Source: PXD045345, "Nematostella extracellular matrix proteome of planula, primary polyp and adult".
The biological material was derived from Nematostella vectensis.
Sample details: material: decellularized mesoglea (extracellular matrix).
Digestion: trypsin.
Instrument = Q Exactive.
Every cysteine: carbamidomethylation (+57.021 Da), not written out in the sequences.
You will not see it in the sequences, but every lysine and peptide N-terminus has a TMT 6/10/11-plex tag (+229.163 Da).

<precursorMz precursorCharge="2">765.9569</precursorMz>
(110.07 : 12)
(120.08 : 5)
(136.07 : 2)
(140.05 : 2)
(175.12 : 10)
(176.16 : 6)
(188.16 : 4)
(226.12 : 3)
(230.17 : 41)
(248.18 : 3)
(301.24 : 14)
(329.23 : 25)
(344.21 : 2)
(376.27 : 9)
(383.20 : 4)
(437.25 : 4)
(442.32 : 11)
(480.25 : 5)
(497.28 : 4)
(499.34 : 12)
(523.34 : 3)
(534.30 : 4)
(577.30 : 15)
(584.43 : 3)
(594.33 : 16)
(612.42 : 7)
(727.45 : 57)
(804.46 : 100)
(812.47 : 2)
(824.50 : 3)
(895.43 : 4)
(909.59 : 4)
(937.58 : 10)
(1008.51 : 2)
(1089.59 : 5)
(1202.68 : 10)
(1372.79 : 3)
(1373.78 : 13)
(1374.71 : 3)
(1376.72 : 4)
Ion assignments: 175.12 y1; 497.28 y4; 594.33 y5; 804.46 y7; 1089.59 y10; 1202.68 y11; 329.23 b1; 442.32 b2; 499.34 b3; 612.42 b4; 727.45 b5; 824.50 b6; 937.58 b7; 383.20 y3-NH3; 480.25 y4-NH3; 577.30 y5-NH3; 301.24 a1; 584.43 a4; 909.59 a7; 226.12 int. PQ; 230.17 tag ion
Match: VLGIDPLPPPQR (confidence 99%)
Monoisotopic mass: 1529.9133 Da; Error: -9.1 ppm; Intensity explained: 80%; Cleavages seen: 9 of 11; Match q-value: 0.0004; Source protein: DZF domain-containing protein (NEMVEDRAFT_v1g11096, A7S2H5); Location: 480-491; Measured neutral mass: 1529.899 Da